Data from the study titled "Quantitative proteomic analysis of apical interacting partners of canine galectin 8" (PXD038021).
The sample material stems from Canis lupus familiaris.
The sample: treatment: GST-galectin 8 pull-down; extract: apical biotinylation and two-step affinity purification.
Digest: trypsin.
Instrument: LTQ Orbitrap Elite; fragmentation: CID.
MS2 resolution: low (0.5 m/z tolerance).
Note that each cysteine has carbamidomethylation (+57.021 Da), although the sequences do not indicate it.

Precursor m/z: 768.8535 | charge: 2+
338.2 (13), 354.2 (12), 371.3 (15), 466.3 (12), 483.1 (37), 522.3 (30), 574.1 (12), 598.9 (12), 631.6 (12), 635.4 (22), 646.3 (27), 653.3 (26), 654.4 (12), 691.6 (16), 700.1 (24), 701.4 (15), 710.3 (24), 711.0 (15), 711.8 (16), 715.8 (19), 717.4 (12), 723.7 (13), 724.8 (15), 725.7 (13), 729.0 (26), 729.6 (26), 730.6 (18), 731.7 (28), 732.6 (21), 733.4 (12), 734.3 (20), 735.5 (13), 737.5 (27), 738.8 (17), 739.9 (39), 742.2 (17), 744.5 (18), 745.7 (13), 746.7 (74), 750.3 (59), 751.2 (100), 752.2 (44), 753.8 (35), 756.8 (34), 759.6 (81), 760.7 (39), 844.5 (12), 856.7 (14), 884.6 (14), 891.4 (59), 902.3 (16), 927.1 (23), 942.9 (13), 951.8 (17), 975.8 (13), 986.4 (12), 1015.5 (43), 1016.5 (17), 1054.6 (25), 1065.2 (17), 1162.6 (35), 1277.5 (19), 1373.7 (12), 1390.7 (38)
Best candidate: [Gln->pyro-Glu]-QNQEYQQLM[Oxidation]DIK [high, 99%]
Modifications: cyclisation to pyroglutamate on the N-terminus and oxidation on M9; Formula: C65H101N17O24S; Intensity explained: 31%; Observed mass: 1535.692 Da
Peak annotations: {"b3": 354.2, "b4-NH3": 466.3, "b4": 483.1, "y4": 522.3, "y5": 635.4, "b5": 646.3, "parent-H2O 2+": 759.6, "y7": 891.4, "b7": 902.3, "b8": 1015.5, "b8 M+1": 1016.5, "y8": 1054.6, "b9": 1162.6, "b10": 1277.5, "b11-NH3": 1373.7, "b11": 1390.7}